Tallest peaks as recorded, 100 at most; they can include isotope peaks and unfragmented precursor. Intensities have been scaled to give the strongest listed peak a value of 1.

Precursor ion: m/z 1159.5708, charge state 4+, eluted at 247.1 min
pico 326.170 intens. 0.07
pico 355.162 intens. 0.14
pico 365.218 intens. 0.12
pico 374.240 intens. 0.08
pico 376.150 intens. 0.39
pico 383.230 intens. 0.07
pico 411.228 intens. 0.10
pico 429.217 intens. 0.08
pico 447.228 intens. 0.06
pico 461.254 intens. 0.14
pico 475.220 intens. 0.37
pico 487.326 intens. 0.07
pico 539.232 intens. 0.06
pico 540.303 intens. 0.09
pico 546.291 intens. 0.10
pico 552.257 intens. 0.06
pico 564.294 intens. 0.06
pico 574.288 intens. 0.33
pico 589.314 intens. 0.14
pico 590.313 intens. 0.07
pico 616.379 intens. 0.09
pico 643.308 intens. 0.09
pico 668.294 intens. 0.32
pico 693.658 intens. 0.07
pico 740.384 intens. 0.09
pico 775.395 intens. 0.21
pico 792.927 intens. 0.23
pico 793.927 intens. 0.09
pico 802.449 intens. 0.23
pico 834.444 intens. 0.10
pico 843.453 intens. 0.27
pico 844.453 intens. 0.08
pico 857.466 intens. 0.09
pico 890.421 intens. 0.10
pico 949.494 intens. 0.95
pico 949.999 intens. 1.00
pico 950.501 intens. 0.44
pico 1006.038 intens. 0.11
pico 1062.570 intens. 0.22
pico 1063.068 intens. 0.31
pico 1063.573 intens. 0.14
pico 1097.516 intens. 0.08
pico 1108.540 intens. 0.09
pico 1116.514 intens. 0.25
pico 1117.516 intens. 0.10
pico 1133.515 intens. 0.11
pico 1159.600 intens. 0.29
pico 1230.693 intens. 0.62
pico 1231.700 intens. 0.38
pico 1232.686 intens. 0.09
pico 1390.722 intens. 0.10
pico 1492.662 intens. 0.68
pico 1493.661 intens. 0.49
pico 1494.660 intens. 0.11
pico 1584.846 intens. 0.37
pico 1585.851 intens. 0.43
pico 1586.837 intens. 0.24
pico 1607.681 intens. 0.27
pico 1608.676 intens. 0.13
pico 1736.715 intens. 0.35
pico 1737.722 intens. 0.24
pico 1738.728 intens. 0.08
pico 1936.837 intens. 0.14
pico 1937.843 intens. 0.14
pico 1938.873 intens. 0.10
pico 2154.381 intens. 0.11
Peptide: SRYISPDQLADLYKSFIKDYPVVSIEDPFDQDDWGAWQK 90%
Modifications: none; Molecular formula: C214H308N50O66; Monoisotopic mass: 4634.2282 Da; Precursor error: +5.6 ppm; Intensity explained: 33%; Backbone bonds with an ion: 11 of 38; Organism: Homo sapiens; Order not fixed by the main ion series: S1-Y20, S24-I25, P28-D30, Q31-D32, G35-A36, W37-K39
Identified fragments:
- y3, 461.254
- y5, 589.314
- y6, 775.395
- y7, 890.421
- y9, 1133.515
- y12, 1492.662
- y13, 1607.681
- y14, 1736.715
- y16, 1936.837
- y19++, 1116.514
- b21+++, 834.444
- int(DYP), 376.150
- int(PVVS), 383.230
- int(DYPV), 475.220
- y5 isotope, 590.313
- y12 isotope, 1493.661
- y12 2nd isotope, 1494.660
- y13 isotope, 1608.676
- y14 isotope, 1737.722
- y14 2nd isotope, 1738.728
- y16 isotope, 1937.843

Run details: The sample was obtained from Homo sapiens. Experimental condition: material: colon mucosa biopsy; clinical group: rheumatoid arthritis, gastrointestinal healthy; method: label-free LC-MS/MS, Q Exactive Plus, positive DDA. Precursor fragmentation: HCD.